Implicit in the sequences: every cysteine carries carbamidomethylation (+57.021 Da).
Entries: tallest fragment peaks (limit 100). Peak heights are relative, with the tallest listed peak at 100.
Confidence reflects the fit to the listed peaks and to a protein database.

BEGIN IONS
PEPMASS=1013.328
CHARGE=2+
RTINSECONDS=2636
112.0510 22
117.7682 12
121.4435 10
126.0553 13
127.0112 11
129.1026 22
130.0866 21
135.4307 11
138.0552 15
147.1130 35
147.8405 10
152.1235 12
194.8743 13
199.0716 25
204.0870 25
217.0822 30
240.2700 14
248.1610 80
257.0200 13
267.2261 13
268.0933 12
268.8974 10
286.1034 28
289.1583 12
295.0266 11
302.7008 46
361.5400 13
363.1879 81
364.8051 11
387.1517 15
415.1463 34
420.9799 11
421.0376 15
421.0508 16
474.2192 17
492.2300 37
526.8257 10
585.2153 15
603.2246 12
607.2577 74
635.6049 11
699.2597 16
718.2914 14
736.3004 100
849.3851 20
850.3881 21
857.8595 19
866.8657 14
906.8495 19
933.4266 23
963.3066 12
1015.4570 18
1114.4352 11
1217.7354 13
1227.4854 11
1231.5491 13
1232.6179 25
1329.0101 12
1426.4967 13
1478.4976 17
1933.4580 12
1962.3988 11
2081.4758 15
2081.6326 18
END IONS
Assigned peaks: 147.1130 = y1, 248.1610 = y2, 363.1879 = y3, 492.2300 = y4, 607.2577 = y5, 736.3004 = y6, 849.3851 = y7, 1426.4967 = y11, 217.0822 = b2, 129.1026 = y1-H2O, 130.0866 = y1-NH3, 474.2192 = y4-H2O, 718.2914 = y6-H2O, 1227.4854 = y10-H3PO4, 199.0716 = b2-H2O, 286.1034 = b3-H3PO4, 415.1463 = b4-H3PO4, 603.2246 = b6-H3PO4, 850.3881 = y7 isotope
Top hit: ESS(ph)ESTNT(ph)T(ph)IEDEDTK, 0.45; alternatively ESSES(ph)TNT(ph)T(ph)IEDEDTK, 0.35
Localization is not certain.

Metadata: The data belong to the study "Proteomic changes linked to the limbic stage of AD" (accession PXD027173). Sample: Homo sapiens. Sample conditions: material: brain tissue, CA1 field of hippocampus; clinical group: Alzheimer's disease (Braak stage III-IV); extract: Fe(III)-IMAC phosphopeptide enrichment. The digestion used trypsin. Spectra were acquired by HCD fragmentation; the instrument was Q Exactive HF.